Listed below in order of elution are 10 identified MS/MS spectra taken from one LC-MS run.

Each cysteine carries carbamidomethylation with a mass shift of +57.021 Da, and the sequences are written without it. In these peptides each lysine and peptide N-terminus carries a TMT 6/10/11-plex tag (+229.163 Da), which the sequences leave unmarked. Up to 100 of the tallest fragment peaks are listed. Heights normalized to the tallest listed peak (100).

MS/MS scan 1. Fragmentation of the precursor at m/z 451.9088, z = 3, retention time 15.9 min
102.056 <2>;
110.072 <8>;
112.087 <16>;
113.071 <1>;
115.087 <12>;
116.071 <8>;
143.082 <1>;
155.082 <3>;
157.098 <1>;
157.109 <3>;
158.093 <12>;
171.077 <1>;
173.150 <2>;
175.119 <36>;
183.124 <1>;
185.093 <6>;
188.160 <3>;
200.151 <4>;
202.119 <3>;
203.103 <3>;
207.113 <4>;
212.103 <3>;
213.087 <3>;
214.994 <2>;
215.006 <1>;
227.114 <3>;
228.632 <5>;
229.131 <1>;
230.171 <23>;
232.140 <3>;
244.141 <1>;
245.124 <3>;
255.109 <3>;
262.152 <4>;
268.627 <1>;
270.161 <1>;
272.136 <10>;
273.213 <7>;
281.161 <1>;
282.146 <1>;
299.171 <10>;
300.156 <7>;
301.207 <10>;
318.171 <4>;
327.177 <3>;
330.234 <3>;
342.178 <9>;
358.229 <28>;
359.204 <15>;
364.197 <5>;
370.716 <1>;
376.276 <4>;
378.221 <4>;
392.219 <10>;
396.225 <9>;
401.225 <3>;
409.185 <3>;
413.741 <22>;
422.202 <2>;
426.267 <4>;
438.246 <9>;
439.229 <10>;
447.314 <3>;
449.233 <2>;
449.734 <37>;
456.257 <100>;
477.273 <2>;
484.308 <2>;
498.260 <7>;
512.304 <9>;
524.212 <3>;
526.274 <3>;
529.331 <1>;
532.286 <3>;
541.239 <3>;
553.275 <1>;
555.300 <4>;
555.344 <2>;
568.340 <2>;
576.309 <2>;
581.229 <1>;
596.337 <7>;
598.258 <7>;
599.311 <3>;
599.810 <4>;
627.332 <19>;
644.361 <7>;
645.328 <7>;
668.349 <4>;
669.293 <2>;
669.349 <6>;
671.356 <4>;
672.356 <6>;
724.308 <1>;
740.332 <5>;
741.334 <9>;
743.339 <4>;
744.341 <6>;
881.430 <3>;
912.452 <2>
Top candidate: AGPGDRDPPSR
Estimated probability: 99%
Other possibilities: none
Peak labels:
m/z 112.09: imm(R-NH3)
m/z 155.08: internal-GP
m/z 157.10: internal-PS-CO
m/z 157.11: y_1-H2O
m/z 158.09: y_1-NH3
m/z 175.12: y_1
m/z 185.09: internal-PS
m/z 212.10: internal-GPG
m/z 213.09: internal-DP
m/z 228.63: y_4 2+
m/z 230.17: intact tag
m/z 244.14: y_2-H2O
m/z 245.12: y_2-NH3
m/z 262.15: y_2
m/z 272.14: internal-DR
m/z 273.21: a_1
m/z 282.15: internal-PPS
m/z 301.21: b_1
m/z 330.23: a_2
m/z 342.18: y_3-NH3
m/z 358.23: b_2
m/z 359.20: y_3
m/z 364.20: y_6 2+
m/z 392.22: b_6 2+
m/z 438.25: y_4-H2O
m/z 439.23: y_4-NH3
m/z 449.73: b_7 2+
m/z 456.26: y_4
m/z 484.31: a_4
m/z 498.26: b_8 2+
m/z 512.30: b_4
m/z 541.24: internal-PGDRD
m/z 553.28: y_5-H2O
m/z 627.33: b_5
m/z 881.43: b_7-NH3

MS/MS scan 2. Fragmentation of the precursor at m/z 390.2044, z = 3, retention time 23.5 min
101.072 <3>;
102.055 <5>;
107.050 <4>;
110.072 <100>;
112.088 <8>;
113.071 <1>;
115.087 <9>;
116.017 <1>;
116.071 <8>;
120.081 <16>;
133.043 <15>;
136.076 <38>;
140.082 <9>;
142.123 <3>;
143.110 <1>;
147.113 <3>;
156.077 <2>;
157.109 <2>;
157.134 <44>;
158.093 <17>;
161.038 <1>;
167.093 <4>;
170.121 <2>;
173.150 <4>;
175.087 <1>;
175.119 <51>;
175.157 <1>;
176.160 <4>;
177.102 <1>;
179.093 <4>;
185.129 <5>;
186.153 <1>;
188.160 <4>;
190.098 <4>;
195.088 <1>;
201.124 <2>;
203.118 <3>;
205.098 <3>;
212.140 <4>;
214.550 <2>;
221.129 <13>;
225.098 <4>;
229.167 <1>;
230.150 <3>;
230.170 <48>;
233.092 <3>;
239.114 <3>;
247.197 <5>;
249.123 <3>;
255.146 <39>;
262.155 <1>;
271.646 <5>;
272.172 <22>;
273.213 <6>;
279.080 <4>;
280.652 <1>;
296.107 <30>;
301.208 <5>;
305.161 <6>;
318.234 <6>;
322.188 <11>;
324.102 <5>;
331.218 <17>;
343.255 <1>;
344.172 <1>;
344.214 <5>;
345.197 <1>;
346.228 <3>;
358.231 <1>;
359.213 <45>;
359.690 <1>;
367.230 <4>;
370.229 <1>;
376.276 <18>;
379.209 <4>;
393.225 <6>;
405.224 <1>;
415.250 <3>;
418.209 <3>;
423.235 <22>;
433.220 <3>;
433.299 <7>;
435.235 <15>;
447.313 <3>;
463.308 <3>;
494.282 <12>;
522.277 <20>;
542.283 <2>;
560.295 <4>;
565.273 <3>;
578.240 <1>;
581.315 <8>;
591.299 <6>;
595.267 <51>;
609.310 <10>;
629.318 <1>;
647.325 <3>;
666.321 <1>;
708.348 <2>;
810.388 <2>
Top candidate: EYSHTFR
Estimated probability: 99%
Other possibilities: none
Peak labels:
m/z 102.06: imm(E)
m/z 110.07: imm(H)
m/z 112.09: imm(R-NH3)
m/z 120.08: imm(F)
m/z 136.08: imm(Y)
m/z 157.11: y_1-H2O
m/z 158.09: y_1-NH3
m/z 175.12: y_1
m/z 203.12: y_3-H2O 2+
m/z 221.13: internal-TF-CO
m/z 225.10: internal-SH
m/z 230.17: intact tag
m/z 239.11: internal-HT
m/z 249.12: internal-TF
m/z 271.65: y_4-H2O 2+
m/z 280.65: y_4 2+
m/z 305.16: y_2-NH3
m/z 322.19: y_2
m/z 331.22: a_1
m/z 359.21: b_1
m/z 405.22: y_3-H2O
m/z 423.24: y_3
m/z 494.28: a_2
m/z 522.28: b_2
m/z 542.28: y_4-H2O
m/z 560.30: y_4
m/z 581.32: a_3
m/z 591.30: b_3-H2O
m/z 609.31: b_3
m/z 629.32: y_5-H2O
m/z 647.33: y_5
m/z 810.39: y_6

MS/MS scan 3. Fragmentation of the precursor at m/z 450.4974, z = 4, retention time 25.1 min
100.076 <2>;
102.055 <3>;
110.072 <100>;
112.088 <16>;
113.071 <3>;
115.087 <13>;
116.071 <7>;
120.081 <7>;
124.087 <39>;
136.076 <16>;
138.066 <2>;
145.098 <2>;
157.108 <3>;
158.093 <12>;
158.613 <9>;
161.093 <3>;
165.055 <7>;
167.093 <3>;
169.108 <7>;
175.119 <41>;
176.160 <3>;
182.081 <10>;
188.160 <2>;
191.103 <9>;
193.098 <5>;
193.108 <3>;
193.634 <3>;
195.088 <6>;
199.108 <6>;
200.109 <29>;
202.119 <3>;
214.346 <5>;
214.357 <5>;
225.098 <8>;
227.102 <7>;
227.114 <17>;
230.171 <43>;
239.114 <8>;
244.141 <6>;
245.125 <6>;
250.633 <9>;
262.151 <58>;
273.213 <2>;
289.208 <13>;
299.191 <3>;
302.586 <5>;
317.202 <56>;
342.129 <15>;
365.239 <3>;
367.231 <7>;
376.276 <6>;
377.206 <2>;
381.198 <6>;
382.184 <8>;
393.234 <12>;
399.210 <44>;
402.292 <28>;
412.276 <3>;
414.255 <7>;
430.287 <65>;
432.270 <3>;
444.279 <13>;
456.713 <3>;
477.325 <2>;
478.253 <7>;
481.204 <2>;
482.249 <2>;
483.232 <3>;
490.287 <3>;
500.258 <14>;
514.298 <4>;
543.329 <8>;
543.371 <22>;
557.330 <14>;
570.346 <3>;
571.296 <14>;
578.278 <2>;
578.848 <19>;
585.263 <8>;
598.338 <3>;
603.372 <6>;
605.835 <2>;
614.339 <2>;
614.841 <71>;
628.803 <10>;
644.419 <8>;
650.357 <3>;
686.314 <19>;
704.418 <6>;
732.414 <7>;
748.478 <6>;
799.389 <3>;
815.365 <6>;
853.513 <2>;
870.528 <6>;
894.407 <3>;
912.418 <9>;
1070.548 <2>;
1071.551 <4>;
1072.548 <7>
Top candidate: SLLTSRPEDATHSR
Estimated probability: 99%
Other possibilities: none
Peak labels:
m/z 102.06: imm(E)
m/z 110.07: imm(H)
m/z 112.09: imm(R-NH3)
m/z 157.11: y_1-H2O
m/z 158.09: y_1-NH3
m/z 175.12: y_1
m/z 191.10: y_5 3+
m/z 199.11: internal-PE-CO
m/z 200.11: y_3 2+
m/z 225.10: internal-HS
m/z 227.10: internal-PE
m/z 230.17: intact tag
m/z 239.11: internal-TH
m/z 244.14: y_2-H2O
m/z 245.13: y_2-NH3
m/z 250.63: y_4 2+
m/z 262.15: y_2
m/z 289.21: a_1
m/z 317.20: b_1
m/z 342.13: internal-PED
m/z 381.20: y_3-H2O
m/z 382.18: y_3-NH3
m/z 399.21: y_3
m/z 402.29: a_2
m/z 412.28: b_2-H2O
m/z 430.29: b_2
m/z 444.28: b_6 2+
m/z 456.71: y_8 2+
m/z 482.25: y_4-H2O
m/z 483.23: y_4-NH3
m/z 500.26: y_4
m/z 543.37: b_3
m/z 557.33: b_8 2+
m/z 571.30: y_5
m/z 578.28: y_10 2+
m/z 605.84: b_9-H2O 2+
m/z 614.84: b_9 2+
m/z 628.80: y_11 2+
m/z 644.42: b_4
m/z 650.36: b_10 2+
m/z 815.37: y_7
m/z 870.53: b_6-NH3
m/z 894.41: y_8-H2O
m/z 912.42: y_8

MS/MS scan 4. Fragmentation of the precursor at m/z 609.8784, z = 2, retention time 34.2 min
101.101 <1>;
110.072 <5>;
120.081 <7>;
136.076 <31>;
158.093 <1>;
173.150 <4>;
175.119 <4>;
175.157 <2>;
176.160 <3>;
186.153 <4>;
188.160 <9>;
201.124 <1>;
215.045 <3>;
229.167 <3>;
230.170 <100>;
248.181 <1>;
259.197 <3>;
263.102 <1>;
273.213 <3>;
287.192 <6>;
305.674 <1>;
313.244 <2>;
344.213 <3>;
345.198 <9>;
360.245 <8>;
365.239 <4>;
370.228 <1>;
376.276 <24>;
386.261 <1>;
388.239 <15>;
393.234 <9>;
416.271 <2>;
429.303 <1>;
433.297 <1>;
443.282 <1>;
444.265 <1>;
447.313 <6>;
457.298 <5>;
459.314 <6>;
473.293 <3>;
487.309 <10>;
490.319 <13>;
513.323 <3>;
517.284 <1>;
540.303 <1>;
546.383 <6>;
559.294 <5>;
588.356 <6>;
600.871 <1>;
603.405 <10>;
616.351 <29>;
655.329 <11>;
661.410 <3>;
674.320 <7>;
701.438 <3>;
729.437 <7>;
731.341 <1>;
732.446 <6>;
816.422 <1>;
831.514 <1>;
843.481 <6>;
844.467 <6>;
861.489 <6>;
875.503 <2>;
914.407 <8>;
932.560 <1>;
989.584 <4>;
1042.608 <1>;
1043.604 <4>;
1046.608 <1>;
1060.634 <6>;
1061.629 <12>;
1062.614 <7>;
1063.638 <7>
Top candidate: GTVELNK
Estimated probability: 99%
Other possibilities: none
Peak labels:
m/z 230.17: intact tag
m/z 259.20: a_1
m/z 287.19: b_1
m/z 360.25: a_2
m/z 370.23: b_2-H2O
m/z 376.28: y_1
m/z 388.24: b_2
m/z 459.31: a_3
m/z 473.29: y_2-NH3
m/z 487.31: b_3
m/z 490.32: y_2
m/z 588.36: a_4
m/z 600.87: precursor-H2O 2+
m/z 603.41: y_3
m/z 616.35: b_4
m/z 701.44: a_5
m/z 729.44: b_5
m/z 732.45: y_4
m/z 831.51: y_5
m/z 843.48: b_6
m/z 932.56: y_6

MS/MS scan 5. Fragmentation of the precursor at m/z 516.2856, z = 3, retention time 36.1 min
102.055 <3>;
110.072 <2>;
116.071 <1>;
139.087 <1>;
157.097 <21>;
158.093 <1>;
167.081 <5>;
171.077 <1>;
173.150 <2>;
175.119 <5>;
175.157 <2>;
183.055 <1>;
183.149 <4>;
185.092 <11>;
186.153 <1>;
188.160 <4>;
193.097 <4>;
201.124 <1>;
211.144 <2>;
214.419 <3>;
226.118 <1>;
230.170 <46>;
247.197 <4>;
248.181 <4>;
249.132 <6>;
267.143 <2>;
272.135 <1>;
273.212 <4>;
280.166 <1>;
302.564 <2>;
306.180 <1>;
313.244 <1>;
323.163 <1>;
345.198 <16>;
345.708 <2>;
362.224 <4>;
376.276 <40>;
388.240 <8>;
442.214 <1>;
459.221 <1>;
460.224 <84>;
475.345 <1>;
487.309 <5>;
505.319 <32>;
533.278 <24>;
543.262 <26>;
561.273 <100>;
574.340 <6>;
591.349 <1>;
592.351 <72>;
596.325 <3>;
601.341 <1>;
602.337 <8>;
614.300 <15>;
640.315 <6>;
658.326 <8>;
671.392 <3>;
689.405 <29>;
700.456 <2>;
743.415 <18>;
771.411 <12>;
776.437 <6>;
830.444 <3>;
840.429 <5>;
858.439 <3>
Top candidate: DDTPLSPSEK
Estimated probability: 99%
Other possibilities: none
Peak labels:
m/z 102.06: imm(E)
m/z 157.10: internal-SP-CO
m/z 167.08: internal-SP-H2O
m/z 183.15: internal-PL-CO
m/z 185.09: internal-SP
m/z 201.12: internal-LS
m/z 211.14: internal-PL
m/z 230.17: intact tag
m/z 345.20: b_1
m/z 376.28: y_1
m/z 442.21: b_2-H2O
m/z 460.22: b_2
m/z 487.31: y_2-H2O
m/z 505.32: y_2
m/z 533.28: a_3
m/z 543.26: b_3-H2O
m/z 561.27: b_3
m/z 574.34: y_3-H2O
m/z 592.35: y_3
m/z 640.32: b_4-H2O
m/z 658.33: b_4
m/z 671.39: y_4-H2O
m/z 689.41: y_4
m/z 743.42: a_5
m/z 771.41: b_5
m/z 776.44: y_5
m/z 830.44: a_6
m/z 840.43: b_6-H2O
m/z 858.44: b_6

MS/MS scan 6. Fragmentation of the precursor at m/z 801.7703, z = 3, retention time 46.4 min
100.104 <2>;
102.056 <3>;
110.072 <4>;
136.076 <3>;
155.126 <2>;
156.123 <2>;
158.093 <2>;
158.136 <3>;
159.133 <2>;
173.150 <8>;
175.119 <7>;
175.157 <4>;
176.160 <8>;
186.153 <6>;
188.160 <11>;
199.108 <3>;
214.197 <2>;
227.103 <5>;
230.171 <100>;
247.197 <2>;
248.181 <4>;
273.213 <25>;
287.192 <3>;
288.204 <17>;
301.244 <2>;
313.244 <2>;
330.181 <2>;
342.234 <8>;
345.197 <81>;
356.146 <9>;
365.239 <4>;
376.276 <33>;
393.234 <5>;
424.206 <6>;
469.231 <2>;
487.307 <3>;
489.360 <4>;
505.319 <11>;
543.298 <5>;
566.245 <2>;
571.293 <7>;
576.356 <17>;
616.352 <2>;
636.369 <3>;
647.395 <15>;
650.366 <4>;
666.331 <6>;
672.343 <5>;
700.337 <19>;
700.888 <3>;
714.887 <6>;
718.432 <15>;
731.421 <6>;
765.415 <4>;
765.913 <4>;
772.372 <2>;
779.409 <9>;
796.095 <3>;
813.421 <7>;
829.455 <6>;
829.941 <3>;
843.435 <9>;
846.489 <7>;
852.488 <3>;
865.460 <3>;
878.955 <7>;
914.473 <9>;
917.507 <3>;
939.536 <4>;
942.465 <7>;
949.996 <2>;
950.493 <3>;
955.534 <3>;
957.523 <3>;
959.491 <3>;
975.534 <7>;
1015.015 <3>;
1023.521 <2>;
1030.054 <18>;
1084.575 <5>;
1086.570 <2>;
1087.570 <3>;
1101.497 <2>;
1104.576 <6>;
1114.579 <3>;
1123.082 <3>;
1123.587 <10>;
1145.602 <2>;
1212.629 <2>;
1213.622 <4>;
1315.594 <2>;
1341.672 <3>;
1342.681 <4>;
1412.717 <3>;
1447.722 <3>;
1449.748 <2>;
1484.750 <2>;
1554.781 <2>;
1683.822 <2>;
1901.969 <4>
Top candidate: DPEEIEKEEQAAAEK
Estimated probability: 99%
Other possibilities: none
Peak labels:
m/z 102.06: imm(E)
m/z 199.11: internal-PE-CO
m/z 227.10: internal-PE
m/z 230.17: intact tag
m/z 345.20: b_1
m/z 356.15: internal-PEE
m/z 376.28: y_1
m/z 469.23: internal-PEEI
m/z 487.31: y_2-H2O
m/z 505.32: y_2
m/z 543.30: a_3
m/z 571.29: b_3
m/z 576.36: y_3
m/z 616.35: internal-EKE
m/z 647.40: y_4
m/z 650.37: b_7 2+
m/z 672.34: a_4
m/z 700.34: b_4
m/z 714.89: b_8 2+
m/z 718.43: y_5
m/z 731.42: y_9 2+
m/z 779.41: b_9 2+
m/z 796.10: precursor-NH3 3+
m/z 813.42: b_5
m/z 843.44: b_10 2+
m/z 846.49: y_6
m/z 852.49: y_11 2+
m/z 878.96: b_11 2+
m/z 914.47: b_12 2+
m/z 942.47: b_6
m/z 950.00: b_13 2+
m/z 950.49: b_13 2+ isotope
m/z 955.53: internal-PEEIEK
m/z 957.52: y_7-H2O
m/z 975.53: y_7
m/z 1030.05: y_14 2+
m/z 1086.57: y_8-H2O
m/z 1087.57: y_8-H2O isotope
m/z 1104.58: y_8

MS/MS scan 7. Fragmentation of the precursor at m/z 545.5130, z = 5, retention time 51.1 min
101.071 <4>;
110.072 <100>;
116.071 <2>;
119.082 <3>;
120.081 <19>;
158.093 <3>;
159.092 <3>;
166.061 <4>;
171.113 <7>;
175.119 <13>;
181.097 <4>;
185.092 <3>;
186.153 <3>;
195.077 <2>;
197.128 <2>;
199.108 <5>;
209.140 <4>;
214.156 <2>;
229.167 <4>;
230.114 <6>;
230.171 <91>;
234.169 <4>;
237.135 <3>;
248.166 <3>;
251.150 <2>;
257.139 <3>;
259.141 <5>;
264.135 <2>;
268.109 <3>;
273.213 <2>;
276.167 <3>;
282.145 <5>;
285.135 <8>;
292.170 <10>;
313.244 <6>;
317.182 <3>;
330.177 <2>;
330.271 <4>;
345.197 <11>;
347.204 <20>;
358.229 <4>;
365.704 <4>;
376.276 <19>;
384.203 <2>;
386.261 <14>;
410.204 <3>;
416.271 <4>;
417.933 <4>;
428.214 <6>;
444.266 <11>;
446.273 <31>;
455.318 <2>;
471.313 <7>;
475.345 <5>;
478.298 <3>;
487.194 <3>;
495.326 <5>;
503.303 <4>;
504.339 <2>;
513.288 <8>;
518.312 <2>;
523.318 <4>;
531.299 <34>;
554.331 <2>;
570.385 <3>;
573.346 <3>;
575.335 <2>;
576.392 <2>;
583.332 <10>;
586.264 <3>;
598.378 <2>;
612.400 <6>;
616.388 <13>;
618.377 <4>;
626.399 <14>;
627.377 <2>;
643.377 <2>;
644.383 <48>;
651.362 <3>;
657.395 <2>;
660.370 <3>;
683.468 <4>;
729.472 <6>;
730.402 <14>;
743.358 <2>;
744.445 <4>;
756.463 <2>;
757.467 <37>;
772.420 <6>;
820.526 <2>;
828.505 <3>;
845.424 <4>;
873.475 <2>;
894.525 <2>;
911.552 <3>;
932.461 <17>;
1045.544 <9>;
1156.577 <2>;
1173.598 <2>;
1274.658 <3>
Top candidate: DVSLLHKPTTQISDFHVATR
Estimated probability: 99%
Other possibilities: none
Peak labels:
m/z 101.07: imm(Q)
m/z 110.07: imm(H)
m/z 120.08: imm(F)
m/z 158.09: y_1-NH3
m/z 171.11: internal-VA
m/z 175.12: y_1
m/z 181.10: internal-PT-H2O
m/z 199.11: internal-PT
m/z 209.14: internal-HV-CO
m/z 230.11: internal-TQ
m/z 230.17: intact tag
m/z 237.14: internal-HV
m/z 251.15: internal-LH
m/z 257.14: internal-FH-CO
m/z 259.14: y_2-NH3
m/z 276.17: y_2
m/z 285.14: internal-FH
m/z 292.17: y_5 2+
m/z 330.18: y_3-NH3
m/z 345.20: b_1
m/z 347.20: y_3
m/z 365.70: y_6 2+
m/z 384.20: internal-FHV
m/z 416.27: a_2
m/z 417.93: b_7 3+
m/z 428.21: internal-PTTQ
m/z 444.27: b_2
m/z 446.27: y_4
m/z 455.32: internal-KP
m/z 487.19: internal-SDFH
m/z 495.33: internal-HK
m/z 503.30: a_3
m/z 513.29: b_3-H2O
m/z 531.30: b_3
m/z 583.33: y_5
m/z 616.39: a_4
m/z 626.40: b_7 2+
m/z 644.38: b_4
m/z 729.47: a_5
m/z 730.40: y_6
m/z 757.47: b_5
m/z 845.42: y_7
m/z 894.53: b_6
m/z 932.46: y_8
m/z 1045.54: y_9
m/z 1156.58: y_10-NH3
m/z 1173.60: y_10
m/z 1274.66: y_11

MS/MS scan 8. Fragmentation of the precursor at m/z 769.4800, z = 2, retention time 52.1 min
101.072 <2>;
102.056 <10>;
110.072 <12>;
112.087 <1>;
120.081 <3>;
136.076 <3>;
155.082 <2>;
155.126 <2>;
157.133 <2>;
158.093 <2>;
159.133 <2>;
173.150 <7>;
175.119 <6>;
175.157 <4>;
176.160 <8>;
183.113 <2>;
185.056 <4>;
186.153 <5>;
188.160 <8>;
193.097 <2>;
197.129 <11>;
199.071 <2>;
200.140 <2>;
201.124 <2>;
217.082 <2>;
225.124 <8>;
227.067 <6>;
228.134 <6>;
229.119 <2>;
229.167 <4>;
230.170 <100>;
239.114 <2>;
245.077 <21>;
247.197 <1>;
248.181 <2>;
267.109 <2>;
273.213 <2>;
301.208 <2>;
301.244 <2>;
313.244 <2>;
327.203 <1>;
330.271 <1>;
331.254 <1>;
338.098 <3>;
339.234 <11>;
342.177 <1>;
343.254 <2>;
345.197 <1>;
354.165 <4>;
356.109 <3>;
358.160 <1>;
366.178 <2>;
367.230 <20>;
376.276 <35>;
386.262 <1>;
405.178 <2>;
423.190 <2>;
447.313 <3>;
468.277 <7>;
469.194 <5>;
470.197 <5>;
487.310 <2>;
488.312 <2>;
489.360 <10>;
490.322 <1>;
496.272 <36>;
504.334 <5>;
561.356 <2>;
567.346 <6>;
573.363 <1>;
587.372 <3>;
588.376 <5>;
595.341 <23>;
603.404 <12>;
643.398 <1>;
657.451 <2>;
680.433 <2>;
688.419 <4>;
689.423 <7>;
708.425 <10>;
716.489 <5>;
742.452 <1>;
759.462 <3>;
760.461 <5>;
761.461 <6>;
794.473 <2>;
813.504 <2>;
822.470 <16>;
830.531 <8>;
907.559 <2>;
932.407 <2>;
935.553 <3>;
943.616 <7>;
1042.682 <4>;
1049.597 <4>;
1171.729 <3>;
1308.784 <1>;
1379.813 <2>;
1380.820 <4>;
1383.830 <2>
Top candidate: HEVININLK
Estimated probability: 99%
Other possibilities: none
Peak labels:
m/z 102.06: imm(E)
m/z 110.07: imm(H)
m/z 200.14: internal-IN-CO
m/z 201.12: internal-EV-CO
m/z 228.13: internal-IN
m/z 229.12: internal-EV
m/z 230.17: intact tag
m/z 327.20: internal-VIN
m/z 339.23: a_1
m/z 342.18: internal-NIN
m/z 367.23: b_1
m/z 376.28: y_1
m/z 468.28: b_6 2+
m/z 489.36: y_2
m/z 496.27: b_2
m/z 567.35: a_3
m/z 595.34: b_3
m/z 603.40: y_3
m/z 680.43: a_4
m/z 708.43: b_4
m/z 716.49: y_4
m/z 794.47: a_5
m/z 813.50: y_5-NH3
m/z 822.47: b_5
m/z 830.53: y_5
m/z 907.56: a_6
m/z 935.55: b_6
m/z 943.62: y_6
m/z 1042.68: y_7
m/z 1049.60: b_7
m/z 1171.73: y_8

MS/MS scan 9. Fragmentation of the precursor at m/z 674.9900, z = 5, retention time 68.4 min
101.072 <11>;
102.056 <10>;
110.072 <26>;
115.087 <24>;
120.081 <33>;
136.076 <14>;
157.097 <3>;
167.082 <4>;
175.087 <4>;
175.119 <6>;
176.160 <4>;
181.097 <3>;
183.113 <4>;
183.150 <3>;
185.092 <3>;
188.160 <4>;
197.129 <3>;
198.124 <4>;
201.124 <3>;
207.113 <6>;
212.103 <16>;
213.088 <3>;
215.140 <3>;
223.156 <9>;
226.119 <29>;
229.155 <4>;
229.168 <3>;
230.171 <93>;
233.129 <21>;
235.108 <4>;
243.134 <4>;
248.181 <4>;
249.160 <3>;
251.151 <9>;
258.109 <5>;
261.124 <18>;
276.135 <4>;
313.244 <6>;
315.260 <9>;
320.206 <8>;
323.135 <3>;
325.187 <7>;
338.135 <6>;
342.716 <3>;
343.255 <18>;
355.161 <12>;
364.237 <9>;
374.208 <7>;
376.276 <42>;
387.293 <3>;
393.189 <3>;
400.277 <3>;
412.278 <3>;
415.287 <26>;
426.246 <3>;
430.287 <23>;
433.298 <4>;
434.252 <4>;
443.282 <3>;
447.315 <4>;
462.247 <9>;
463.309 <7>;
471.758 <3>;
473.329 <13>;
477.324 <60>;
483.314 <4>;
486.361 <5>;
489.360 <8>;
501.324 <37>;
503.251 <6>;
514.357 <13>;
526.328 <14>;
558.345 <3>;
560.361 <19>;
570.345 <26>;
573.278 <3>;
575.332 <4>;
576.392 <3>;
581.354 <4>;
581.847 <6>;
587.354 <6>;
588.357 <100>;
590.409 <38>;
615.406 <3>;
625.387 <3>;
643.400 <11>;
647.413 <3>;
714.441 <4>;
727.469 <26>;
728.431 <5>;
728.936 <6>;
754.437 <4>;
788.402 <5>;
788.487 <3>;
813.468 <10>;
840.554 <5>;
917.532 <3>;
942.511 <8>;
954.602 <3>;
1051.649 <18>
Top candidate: LSASPQEVGKPYLESFQPNLHITK
Estimated probability: 99%
Other possibilities: none
Peak labels:
m/z 101.07: imm(Q)
m/z 102.06: imm(E)
m/z 110.07: imm(H)
m/z 120.08: imm(F)
m/z 136.08: imm(Y)
m/z 157.10: internal-VG
m/z 167.08: internal-SP-H2O
m/z 185.09: internal-SP
m/z 197.13: internal-IT-H2O
m/z 198.12: internal-PQ-CO
m/z 207.11: internal-SF-CO
m/z 212.10: internal-PN
m/z 215.14: internal-IT
m/z 223.16: internal-LH-CO
m/z 226.12: internal-PQ
m/z 230.17: intact tag
m/z 233.13: internal-PY-CO
m/z 235.11: internal-SF
m/z 243.13: internal-LE
m/z 251.15: internal-LH
m/z 258.11: internal-QE
m/z 261.12: internal-PY
m/z 276.14: internal-FQ
m/z 315.26: a_1
m/z 325.19: internal-PNL
m/z 343.26: b_1
m/z 355.16: internal-PQE
m/z 364.24: y_4 2+
m/z 374.21: internal-PYL
m/z 376.28: y_1
m/z 387.29: internal-GK-CO
m/z 412.28: b_2-H2O
m/z 415.29: internal-GK
m/z 430.29: b_2
m/z 462.25: internal-PNLH
m/z 473.33: a_3
m/z 477.32: y_2
m/z 483.31: b_3-H2O
m/z 501.32: b_3
m/z 503.25: internal-PYLE
m/z 514.36: internal-VGK
m/z 526.33: y_7 2+
m/z 560.36: a_4
m/z 570.35: b_4-H2O
m/z 575.33: internal-PNLHI
m/z 581.35: y_8-H2O 2+
m/z 581.85: y_8-NH3 2+
m/z 588.36: b_4
m/z 590.41: y_3
m/z 643.40: internal-EVGK
m/z 727.47: y_4
m/z 728.43: b_10 2+
m/z 728.94: b_10 2+ isotope
m/z 813.47: b_6
m/z 840.55: y_5
m/z 942.51: b_7
m/z 954.60: y_6
m/z 1051.65: y_7

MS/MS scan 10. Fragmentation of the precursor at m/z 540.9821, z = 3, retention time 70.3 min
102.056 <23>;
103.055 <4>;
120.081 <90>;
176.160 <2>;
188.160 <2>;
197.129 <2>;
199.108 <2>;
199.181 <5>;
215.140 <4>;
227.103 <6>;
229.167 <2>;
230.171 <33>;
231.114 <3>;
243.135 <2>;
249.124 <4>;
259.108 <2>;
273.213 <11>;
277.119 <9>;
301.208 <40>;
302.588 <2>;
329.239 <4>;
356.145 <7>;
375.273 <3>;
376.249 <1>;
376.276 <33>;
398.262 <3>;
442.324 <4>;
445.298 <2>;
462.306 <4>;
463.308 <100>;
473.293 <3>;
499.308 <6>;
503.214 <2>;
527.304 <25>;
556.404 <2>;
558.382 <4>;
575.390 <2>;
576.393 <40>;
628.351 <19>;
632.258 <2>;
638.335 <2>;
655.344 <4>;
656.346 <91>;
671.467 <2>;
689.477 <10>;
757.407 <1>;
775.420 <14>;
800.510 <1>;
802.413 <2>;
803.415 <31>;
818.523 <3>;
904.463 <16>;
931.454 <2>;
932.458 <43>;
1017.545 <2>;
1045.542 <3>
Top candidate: APEEFELLSK
Estimated probability: 99%
Other possibilities: none
Peak labels:
m/z 102.06: imm(E)
m/z 120.08: imm(F)
m/z 199.11: internal-PE-CO
m/z 215.14: internal-EL-CO
m/z 227.10: internal-PE
m/z 230.17: intact tag
m/z 243.14: internal-EL
m/z 249.12: internal-EF-CO
m/z 259.11: internal-EF-H2O
m/z 273.21: a_1
m/z 277.12: internal-EF
m/z 301.21: b_1
m/z 356.15: internal-PEE
m/z 376.28: y_1
m/z 398.26: b_2
m/z 445.30: y_2-H2O
m/z 463.31: y_2
m/z 499.31: a_3
m/z 503.21: internal-PEEF
m/z 527.30: b_3
m/z 558.38: y_3-H2O
m/z 576.39: y_3
m/z 628.35: a_4
m/z 632.26: internal-PEEFE
m/z 638.34: b_4-H2O
m/z 656.35: b_4
m/z 671.47: y_4-H2O
m/z 689.48: y_4
m/z 775.42: a_5
m/z 800.51: y_5-H2O
m/z 803.42: b_5
m/z 818.52: y_5
m/z 904.46: a_6
m/z 932.46: b_6
m/z 1017.55: a_7
m/z 1045.54: b_7

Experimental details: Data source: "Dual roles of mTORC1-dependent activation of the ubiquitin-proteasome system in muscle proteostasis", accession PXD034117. The sample is from Mus musculus. Protein digestion was performed with trypsin. The instrument used was Q Exactive HF.